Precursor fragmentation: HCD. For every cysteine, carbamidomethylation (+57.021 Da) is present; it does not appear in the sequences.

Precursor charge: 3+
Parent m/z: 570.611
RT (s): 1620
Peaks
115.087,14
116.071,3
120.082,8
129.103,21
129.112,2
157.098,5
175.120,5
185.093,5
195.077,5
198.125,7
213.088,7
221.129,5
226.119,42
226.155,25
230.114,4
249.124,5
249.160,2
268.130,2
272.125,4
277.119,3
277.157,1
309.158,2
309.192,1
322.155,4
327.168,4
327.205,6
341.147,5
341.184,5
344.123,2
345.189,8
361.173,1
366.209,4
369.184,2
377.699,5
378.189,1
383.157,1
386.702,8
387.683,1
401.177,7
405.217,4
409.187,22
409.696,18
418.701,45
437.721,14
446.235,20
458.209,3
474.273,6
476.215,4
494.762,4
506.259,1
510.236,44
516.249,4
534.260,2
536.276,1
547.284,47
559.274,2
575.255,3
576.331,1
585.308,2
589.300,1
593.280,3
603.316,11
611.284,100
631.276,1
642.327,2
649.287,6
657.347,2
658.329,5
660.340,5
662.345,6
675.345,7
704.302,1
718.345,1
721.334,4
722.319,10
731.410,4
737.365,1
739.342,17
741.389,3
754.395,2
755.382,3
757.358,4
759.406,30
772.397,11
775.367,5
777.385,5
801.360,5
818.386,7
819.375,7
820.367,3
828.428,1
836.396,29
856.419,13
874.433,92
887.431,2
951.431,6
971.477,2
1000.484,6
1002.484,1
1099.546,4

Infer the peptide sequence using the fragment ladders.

The precursor at m/z 570.611, charge 3+, has a neutral mass of 1708.811 Da.

For the y series, read from the C-terminus and start from water plus a proton (19.018):
y1 175.120: +156.102 = R
y2 322.155: +147.035 = M(+15.99)
y3 409.187: +87.032 = S
y4 510.236: +101.049 = T
y5 611.284: +101.048 = T
y6 739.342: +128.058 = Q
y7 836.396: +97.054 = P
y8 951.431: +115.035 = D
Between the last y ion and the whole peptide (MH+): 758.39 = residues not identified by this step

For the b series, read from the N-terminus and start from a proton (1.007):
b2 226.155: +225.148 = a gap that could be K + P
b3 327.205: +101.050 = T
b4 474.273: +147.068 = F
b5 603.316: +129.043 = E
b6 660.340: +57.024 = G
b7 759.406: +99.066 = V
b8 874.433: +115.027 = D
b10 1099.546: +225.113 = a gap that could be P + Q

What the steps support is [225.148]TFEGVDPQTTSM(ox)R; they leave the rest open.

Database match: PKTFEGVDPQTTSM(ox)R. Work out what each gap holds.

The gap of 225.148 is PK, calculated 225.148.
Total: 1708.809 Da calculated, 1708.811 Da from the precursor.

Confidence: 99%
Identified fragments:
m/z 120.082: imm(F)
m/z 129.103: GV-CO internal
m/z 157.098: GV internal
m/z 175.120: y1
m/z 185.093: DP-CO internal
m/z 198.125: PQ-CO internal
m/z 213.088: DP internal
m/z 221.129: TF-CO internal
m/z 226.119: PQ internal
m/z 226.155: b2
m/z 230.114: QT internal
m/z 249.124: TF internal
m/z 272.125: GVD internal
m/z 277.119: FE internal
m/z 309.158: PQT-H2O internal
m/z 309.192: b3-H2O
m/z 322.155: y2
m/z 327.168: PQT internal
m/z 327.205: b3
m/z 341.147: DPQ internal
m/z 345.189: y3-CH4SO
m/z 361.173: y6-H2O++
m/z 386.702: y7-CH4SO++
m/z 409.187: y3
m/z 409.696: y7-H2O++
m/z 418.701: y7++
m/z 437.721: b8++
m/z 446.235: y4-CH4SO
m/z 474.273: b4
m/z 476.215: y8++
m/z 506.259: KTFE internal
m/z 510.236: y4
m/z 547.284: y5-CH4SO
m/z 585.308: b5-H2O
m/z 603.316: b5
m/z 611.284: y5
m/z 642.327: b6-H2O
m/z 660.340: b6
m/z 675.345: y6-CH4SO
m/z 721.334: y6-H2O
m/z 722.319: y6-NH3
m/z 731.410: a7
m/z 739.342: y6
m/z 741.389: b7-H2O
m/z 759.406: b7
m/z 772.397: y7-CH4SO
m/z 818.386: y7-H2O
m/z 819.375: y7-NH3
m/z 836.396: y7
m/z 856.419: b8-H2O
m/z 874.433: b8
m/z 887.431: y8-CH4SO
m/z 951.431: y8
m/z 1099.546: b10